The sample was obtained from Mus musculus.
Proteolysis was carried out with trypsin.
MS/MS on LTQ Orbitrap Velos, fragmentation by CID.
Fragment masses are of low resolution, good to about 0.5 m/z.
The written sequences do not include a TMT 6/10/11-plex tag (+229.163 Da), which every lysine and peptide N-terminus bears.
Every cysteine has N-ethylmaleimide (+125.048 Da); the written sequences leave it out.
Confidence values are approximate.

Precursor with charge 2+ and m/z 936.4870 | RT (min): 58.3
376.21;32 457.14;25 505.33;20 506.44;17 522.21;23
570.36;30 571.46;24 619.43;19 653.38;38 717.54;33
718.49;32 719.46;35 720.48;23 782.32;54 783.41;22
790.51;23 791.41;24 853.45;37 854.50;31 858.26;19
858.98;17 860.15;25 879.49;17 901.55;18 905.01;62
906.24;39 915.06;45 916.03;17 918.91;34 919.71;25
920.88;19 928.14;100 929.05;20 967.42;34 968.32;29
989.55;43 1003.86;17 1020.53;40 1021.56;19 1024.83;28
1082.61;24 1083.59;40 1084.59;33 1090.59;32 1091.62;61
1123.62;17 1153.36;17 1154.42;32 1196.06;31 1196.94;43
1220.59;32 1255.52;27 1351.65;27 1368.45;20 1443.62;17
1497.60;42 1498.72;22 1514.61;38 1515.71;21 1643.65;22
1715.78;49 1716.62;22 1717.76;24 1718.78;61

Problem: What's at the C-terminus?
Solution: Lysine, K.

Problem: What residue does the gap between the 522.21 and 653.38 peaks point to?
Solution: With a residue mass of 131.04, methionine (M) matches the gap of 131.17.

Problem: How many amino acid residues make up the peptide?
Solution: 11 residues long.

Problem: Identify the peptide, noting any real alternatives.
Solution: EYMEANWTLEK
Probability correct: 0.99

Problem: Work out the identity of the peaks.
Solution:
mz,ion
376.21,y1
505.33,y2
719.46,y4
1090.59,y7
522.21,b2
653.38,b3
782.32,b4
853.45,b5
967.42,b6
1153.36,b7
783.41,b4 isotope